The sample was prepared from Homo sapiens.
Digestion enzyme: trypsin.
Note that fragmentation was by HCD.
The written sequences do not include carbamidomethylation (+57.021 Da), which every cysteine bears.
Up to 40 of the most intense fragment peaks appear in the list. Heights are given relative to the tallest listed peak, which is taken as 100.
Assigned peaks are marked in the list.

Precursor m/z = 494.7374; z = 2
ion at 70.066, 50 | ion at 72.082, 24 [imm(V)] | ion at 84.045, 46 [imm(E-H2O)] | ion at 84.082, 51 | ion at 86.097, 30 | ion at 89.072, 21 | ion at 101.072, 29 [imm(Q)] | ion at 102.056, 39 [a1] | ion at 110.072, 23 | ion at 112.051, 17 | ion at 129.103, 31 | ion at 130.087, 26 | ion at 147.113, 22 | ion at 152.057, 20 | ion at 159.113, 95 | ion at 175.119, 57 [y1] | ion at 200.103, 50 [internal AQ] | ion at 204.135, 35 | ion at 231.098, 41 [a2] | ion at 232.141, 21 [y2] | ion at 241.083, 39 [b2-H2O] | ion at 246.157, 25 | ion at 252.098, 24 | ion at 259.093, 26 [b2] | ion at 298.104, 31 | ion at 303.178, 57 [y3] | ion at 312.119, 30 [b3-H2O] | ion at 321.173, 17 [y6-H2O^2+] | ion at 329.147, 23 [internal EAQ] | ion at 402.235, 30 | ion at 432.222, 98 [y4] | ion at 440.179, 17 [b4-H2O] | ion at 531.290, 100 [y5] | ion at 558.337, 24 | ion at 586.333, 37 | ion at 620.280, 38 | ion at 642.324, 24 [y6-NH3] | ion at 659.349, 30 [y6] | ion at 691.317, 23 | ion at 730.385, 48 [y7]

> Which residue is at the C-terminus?
Arginine, i.e. R.

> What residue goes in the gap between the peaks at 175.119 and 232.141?
For a gap of 57.022, the match is glycine (G), with residue mass 57.021.

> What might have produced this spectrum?
EEAQVEAGR 99%

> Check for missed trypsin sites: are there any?
The peptide contains none.